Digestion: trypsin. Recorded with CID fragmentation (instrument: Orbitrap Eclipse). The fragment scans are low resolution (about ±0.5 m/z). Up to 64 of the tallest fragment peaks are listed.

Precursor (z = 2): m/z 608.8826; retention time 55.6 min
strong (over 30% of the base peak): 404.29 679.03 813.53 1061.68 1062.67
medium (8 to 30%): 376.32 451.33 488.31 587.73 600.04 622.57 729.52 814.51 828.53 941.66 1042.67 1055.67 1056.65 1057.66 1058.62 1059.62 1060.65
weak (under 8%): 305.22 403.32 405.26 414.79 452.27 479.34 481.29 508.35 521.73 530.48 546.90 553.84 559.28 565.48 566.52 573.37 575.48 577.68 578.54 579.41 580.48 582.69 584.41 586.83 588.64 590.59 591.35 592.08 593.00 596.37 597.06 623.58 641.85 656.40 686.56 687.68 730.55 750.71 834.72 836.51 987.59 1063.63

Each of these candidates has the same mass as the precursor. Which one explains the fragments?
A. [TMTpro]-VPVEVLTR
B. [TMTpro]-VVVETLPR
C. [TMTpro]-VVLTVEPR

A.

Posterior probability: 98%
Ion assignments:
376.32 a1
404.29 b1
405.26 b1 M+1
488.31 y4
600.04 precursor-H2O++
729.52 b4
730.55 b4 M+1
813.53 y7
814.51 y7 M+1
828.53 b5
941.66 b6
1042.67 b7